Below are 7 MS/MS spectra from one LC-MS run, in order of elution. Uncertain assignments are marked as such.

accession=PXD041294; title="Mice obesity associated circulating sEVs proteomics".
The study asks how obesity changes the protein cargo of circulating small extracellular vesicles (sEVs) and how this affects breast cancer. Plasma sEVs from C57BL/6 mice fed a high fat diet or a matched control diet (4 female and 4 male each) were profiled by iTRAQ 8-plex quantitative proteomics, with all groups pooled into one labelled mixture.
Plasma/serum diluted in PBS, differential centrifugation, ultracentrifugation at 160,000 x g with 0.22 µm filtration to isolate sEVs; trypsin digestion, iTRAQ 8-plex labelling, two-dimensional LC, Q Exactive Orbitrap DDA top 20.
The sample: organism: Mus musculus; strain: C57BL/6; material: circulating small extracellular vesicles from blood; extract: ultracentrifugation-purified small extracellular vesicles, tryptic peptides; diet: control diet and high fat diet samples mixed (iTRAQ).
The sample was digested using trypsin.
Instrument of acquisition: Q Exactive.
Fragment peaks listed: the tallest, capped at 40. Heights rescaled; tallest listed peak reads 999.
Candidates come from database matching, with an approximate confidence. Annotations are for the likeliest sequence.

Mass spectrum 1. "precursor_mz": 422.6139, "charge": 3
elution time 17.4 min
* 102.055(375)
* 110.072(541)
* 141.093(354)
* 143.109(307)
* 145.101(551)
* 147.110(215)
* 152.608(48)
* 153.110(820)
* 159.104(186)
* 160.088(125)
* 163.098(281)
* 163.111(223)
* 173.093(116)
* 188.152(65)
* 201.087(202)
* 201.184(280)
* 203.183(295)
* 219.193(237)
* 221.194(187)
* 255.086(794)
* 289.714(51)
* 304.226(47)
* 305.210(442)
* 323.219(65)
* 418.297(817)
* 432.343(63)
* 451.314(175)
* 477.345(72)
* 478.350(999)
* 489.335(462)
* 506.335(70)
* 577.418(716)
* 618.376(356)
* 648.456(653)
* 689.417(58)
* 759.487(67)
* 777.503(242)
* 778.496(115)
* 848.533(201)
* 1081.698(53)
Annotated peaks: none made
Assignment: no reliable match
Precursor neutral mass: 1264.820 Da

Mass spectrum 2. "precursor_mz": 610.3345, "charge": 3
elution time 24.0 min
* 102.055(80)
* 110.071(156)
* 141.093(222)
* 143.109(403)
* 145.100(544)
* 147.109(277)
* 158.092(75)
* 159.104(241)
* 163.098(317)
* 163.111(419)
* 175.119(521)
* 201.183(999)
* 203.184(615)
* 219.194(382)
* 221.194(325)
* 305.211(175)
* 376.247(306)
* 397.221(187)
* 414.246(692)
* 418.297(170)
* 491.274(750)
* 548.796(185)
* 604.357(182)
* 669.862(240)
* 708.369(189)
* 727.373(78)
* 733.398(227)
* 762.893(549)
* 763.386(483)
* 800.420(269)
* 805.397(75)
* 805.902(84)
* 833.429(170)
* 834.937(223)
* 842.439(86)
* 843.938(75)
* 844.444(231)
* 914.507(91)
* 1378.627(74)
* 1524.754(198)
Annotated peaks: 491.274 [b2], 414.246 [y4], 175.119 [y1], 376.247 [b1], 669.862 [y9^2+], 733.398 [b4], 708.369 [b7^2+], 397.221 [y4-NH3], 548.796 [y7^2+], 604.357 [b3], 305.211 [tag ion], 102.055 [imm. E], 727.373 [y10^2+], 158.092 [y1-NH3]
Assignment: [+304.2054]-ADLEC[+45.9877]TK[+304.2054]PAAR
Estimated confidence: 0.90
Precursor neutral mass: 1827.982 Da

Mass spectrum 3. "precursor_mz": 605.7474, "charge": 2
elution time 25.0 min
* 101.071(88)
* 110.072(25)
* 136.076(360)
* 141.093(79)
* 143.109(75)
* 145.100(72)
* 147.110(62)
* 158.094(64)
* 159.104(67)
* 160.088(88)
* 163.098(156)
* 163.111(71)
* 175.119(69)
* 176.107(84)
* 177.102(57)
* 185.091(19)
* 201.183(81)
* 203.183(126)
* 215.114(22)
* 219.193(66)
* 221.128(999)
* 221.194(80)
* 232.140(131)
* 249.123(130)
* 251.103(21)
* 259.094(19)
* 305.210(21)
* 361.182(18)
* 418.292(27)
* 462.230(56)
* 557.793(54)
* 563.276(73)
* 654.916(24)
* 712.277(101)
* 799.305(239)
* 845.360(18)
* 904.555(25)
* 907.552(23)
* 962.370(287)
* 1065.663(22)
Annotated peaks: none made
Assignment: none found
Precursor neutral mass: 1209.480 Da

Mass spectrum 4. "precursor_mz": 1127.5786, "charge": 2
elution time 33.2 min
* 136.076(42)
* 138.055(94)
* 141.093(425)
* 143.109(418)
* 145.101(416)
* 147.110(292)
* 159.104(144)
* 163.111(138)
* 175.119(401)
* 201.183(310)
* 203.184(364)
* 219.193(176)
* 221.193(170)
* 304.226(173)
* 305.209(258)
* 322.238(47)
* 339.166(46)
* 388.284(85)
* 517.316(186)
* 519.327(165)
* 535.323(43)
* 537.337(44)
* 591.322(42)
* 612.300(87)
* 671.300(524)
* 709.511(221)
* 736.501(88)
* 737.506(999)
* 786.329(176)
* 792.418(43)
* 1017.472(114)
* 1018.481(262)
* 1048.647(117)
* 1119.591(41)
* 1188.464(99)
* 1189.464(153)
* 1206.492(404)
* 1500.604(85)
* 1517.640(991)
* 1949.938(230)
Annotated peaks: 737.506 [b1], 1517.640 [y12], 671.300 [y5], 1206.492 [y9], 175.119 [y1], 709.511 [a1], 786.329 [y6], 1189.464 [y9-NH3], 1500.604 [y12-NH3], 136.076 [imm. Y]
Assignment: [+304.2054]-K[+304.2054]PVDQYEDC[+45.9877]YLAR
Estimated confidence: 0.90
Precursor neutral mass: 2253.143 Da

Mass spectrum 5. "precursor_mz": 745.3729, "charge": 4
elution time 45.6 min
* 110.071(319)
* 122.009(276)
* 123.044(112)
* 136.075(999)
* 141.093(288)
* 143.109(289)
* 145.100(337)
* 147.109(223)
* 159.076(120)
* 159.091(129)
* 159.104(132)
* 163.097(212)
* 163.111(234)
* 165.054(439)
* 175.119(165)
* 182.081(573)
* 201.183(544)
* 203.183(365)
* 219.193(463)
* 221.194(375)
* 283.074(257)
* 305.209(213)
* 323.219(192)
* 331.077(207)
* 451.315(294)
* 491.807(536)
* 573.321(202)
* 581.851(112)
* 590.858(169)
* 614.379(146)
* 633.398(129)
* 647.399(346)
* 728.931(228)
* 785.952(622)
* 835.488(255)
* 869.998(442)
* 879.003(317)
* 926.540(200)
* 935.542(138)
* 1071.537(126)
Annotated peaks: 136.075 [imm. Y], 785.952 [b9^2+], 182.081 [y1], 491.807 [b4^2+], 869.998 [b11-H2O^2+], 647.399 [b7^2+], 879.003 [b11^2+], 835.488 [b10^2+], 728.931 [b8^2+], 305.209 [tag ion], 331.077 [y2], 926.540 [b12-H2O^2+], 590.858 [b6^2+], 935.542 [b12^2+], 159.076 [internal TG], 581.851 [b6-H2O^2+]
Assignment: [+304.2054]-STGK[+304.2054]PTLYNVSLIM[+15.9949]SDTGGTC[+45.9877]Y
Estimated confidence: 0.90
Precursor neutral mass: 2977.462 Da

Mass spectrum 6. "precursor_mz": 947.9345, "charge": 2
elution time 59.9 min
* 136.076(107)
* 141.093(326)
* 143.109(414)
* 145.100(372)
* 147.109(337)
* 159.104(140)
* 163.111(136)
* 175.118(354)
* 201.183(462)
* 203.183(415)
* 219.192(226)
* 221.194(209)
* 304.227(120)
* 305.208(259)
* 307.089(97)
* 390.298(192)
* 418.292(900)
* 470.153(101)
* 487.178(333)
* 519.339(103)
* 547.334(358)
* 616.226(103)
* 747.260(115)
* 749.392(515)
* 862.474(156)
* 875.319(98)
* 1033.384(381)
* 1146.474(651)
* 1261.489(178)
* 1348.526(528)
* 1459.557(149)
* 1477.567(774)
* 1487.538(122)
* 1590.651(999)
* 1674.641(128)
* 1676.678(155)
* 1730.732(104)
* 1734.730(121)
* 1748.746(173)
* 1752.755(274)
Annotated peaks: 418.292 [b1], 1477.567 [y12], 1146.474 [y9], 1348.526 [y11], 749.392 [b4], 1033.384 [y8], 547.334 [b2], 175.118 [y1], 487.178 [y3], 305.208 [tag ion], 390.298 [a1], 1261.489 [y10], 862.474 [b5], 1459.557 [y12-H2O], 747.260 [y5], 136.076 [imm. Y], 616.226 [y4], 519.339 [a2], 470.153 [y3-NH3], 875.319 [y6], 307.089 [y2-NH3]
Assignment: [+304.2054]-LESDISAQMEYC[+45.9877]R
Estimated confidence: 0.90
Precursor neutral mass: 1893.854 Da

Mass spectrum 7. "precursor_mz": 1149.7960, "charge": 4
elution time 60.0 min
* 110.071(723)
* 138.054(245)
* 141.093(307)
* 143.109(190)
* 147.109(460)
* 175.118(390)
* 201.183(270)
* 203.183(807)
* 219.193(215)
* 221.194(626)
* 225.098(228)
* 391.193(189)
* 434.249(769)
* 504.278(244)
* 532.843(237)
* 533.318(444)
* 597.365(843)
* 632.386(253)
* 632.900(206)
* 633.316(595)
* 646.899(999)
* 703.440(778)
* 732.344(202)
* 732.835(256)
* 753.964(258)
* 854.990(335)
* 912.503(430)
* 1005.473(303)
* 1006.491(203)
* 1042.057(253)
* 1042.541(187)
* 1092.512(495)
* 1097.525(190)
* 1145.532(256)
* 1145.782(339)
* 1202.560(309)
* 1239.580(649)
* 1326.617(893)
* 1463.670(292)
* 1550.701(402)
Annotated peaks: 646.899 [b6^2+], 1326.617 [y12], 597.365 [b5^2+], 703.440 [b7^2+], 434.249 [b1], 110.071 [imm. H], 1239.580 [y11], 633.316 [y5], 1092.512 [y10], 533.318 [b2], 912.503 [b11^2+], 1550.701 [y14], 175.118 [y1], 1145.782 [precursor-NH3^4+ 13C], 854.990 [b10^2+], 1202.560 [b17^2+], 1005.473 [y9], 1463.670 [y13], 753.964 [b8^2+], 1145.532 [precursor-NH3^4+], 1042.057 [b14^2+], 632.386 [b3], 504.278 [y4], 532.843 [b4^2+], 225.098 [internal SH], 732.344 [y13^2+], 391.193 [y3]
Assignment: [+304.2054]-EVVK[+304.2054]EVITSDDGSDC[+45.9877]GDATELDISHSFSGSLDELSER
Estimated confidence: 0.90
Precursor neutral mass: 4595.155 Da